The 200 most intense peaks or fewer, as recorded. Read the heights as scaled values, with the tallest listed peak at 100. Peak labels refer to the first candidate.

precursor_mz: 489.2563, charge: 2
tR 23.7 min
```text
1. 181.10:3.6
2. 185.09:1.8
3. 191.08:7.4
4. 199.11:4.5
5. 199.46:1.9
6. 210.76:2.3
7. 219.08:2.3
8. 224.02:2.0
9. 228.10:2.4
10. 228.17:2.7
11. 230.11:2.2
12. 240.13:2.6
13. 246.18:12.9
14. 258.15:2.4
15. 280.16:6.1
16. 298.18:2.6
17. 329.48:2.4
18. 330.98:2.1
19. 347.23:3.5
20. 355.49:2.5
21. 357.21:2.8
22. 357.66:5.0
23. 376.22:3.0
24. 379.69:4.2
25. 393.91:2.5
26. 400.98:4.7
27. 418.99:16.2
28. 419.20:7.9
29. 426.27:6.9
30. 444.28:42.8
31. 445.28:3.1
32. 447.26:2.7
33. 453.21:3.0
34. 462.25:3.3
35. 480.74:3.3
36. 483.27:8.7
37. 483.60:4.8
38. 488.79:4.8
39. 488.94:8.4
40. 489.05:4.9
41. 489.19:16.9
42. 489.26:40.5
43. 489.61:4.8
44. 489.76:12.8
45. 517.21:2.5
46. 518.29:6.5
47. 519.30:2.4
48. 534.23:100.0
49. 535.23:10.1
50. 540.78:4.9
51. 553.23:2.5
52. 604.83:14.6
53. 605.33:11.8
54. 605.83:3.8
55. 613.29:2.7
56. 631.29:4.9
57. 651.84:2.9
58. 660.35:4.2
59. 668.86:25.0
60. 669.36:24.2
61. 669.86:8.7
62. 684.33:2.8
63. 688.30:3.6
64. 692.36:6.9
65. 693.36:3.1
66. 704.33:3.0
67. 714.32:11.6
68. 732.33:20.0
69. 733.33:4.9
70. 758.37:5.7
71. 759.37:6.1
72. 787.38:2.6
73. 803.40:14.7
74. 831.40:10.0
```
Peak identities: y2 +VK 246.18, y3 +T 347.23, y4 +P 444.28, b3 +RFD 419.20, b4 +D 534.23, b5 +P 631.29, b6 +T 732.33, b7 +V 831.40, y2-18 228.17, y4-18 426.27, b4-17 517.21, b6-18 714.32, b6-18^2+ 357.66, a6 704.33, a7 803.40, parent-17^2+ 480.74, parent^2+ 489.26, int PT-18 181.10, int PT 199.11, int PTV-18 280.16, int PTV 298.18, y4 isotope 445.28, parent^2+ isotope 489.76, b4 isotope 535.23, b6 isotope 733.33
Suggested sequence: RFDDPTVK, very high
Mods: none; Molecular formula: C43H68N12O14; Monoisotopic mass: 976.4978 Da; Intensity explained: 55%; Bond coverage: 5 of 7; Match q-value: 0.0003

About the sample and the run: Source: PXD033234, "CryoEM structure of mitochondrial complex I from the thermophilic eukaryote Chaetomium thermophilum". Source species: Thermochaetoides thermophila. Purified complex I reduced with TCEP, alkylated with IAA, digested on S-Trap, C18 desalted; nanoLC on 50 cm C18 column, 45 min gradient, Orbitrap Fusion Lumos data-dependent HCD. Recorded for this sample: material: purified mitochondrial complex I. Protein cleavage by trypsin. Recorded with HCD fragmentation (instrument: Orbitrap Fusion Lumos).